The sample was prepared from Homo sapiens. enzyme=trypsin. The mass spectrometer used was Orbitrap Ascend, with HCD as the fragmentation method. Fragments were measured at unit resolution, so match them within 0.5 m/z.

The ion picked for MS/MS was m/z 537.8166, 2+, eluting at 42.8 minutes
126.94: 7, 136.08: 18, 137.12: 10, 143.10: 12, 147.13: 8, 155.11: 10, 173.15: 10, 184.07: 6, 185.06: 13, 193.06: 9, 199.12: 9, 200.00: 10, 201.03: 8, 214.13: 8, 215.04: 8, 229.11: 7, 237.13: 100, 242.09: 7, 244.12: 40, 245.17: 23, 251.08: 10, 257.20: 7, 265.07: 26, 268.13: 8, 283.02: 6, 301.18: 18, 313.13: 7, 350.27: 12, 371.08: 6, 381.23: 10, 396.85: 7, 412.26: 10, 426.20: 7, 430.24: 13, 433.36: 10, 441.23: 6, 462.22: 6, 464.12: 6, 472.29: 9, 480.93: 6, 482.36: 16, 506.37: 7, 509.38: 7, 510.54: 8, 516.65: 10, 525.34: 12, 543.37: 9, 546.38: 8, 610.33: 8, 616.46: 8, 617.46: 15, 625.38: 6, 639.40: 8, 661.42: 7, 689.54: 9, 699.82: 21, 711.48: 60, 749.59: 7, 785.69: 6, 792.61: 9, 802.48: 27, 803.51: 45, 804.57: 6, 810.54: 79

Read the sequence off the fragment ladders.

Since the precursor at m/z 537.8166 has charge 2+, its neutral mass is 1073.619 Da.

y ladder, starting at 19.018 for water plus a proton, read from the C-terminus:
y ion 155.11: +136.09 = an unassigned stretch
y ion 268.13: +113.02 = L/I
y ion 381.23: +113.10 = L/I
y ion 482.36: +101.13 = T
y ion 610.33: +127.97 = K/Q
y ion 711.48: +101.15 = T
y ion 810.54: +99.06 = V
MH+ - last y ion: 264.09 = a gap that fits T + Y (order open)

Partial sequence: {264.09}VT(K/Q)TLL{136.09}. Read L as L or I.

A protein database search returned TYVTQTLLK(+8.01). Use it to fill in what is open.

264.09 = TY (calculated 264.111)
136.09 = K(+8.01) (calculated 136.109)
Calculated mass 1073.621 Da; observed 1073.619 Da.

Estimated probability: 0.99
Peak identities: {"a2": 237.13, "y7": 810.54, "y6": 711.48, "b2": 265.07, "immonium Y": 136.08, "y4": 482.36, "y1": 155.11, "y3": 381.23, "y2": 268.13, "y5": 610.33}